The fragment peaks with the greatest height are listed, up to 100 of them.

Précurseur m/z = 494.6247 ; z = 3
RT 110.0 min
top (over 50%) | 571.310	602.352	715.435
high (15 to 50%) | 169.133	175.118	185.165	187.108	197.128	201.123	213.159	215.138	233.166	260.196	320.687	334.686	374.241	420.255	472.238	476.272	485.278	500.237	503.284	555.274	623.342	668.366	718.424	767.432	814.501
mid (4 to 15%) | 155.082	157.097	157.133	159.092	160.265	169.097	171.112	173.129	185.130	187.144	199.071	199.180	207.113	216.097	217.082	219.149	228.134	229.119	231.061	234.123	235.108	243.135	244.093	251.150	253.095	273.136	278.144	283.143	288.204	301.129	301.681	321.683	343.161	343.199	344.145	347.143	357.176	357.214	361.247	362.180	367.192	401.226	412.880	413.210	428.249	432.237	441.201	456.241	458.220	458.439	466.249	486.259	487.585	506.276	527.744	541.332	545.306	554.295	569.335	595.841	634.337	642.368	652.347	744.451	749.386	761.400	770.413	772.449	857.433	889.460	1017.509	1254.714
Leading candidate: VKDDLPVLVENLK
Match probability: 99%
PTMs: none
Formula: C67H116N16O21
Monoisotopic mass: 1480.8501 Da
Cleavages seen: 10 of 12
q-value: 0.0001
Protein: Uncharacterized protein aq_493 (aq_493, O66783)
Taxon: Aquifex aeolicus
Order not shown by the fragments: V1-K2, L12-K13
Matched peaks:
260.196: y2
301.681: y5²⁺
334.686: b6²⁺
343.161: int VEN
343.199: b3
344.145: int DDL
357.176: int ENL
357.214: y3-NH3
374.241: y3
441.201: b4-NH3
458.220: b4
485.278: y4-H2O
486.259: y4-NH3
503.284: y4
571.310: b5
602.352: y5
668.366: b6
715.435: y6
767.432: b7
814.501: y7
1254.714: y11

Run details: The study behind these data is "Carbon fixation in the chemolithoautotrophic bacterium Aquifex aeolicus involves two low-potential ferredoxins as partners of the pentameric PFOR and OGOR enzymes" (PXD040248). Material from Aquifex aeolicus was analysed. Sample details: strain: VF5; material: cells; medium: SME mineral medium with thiosulfate under H2/CO2; time: late exponential phase; extract: total protein extract (5% SDS), S-Trap digestion. The protease here was trypsin. Tandem mass spectra were obtained on Q Exactive by means of HCD fragmentation.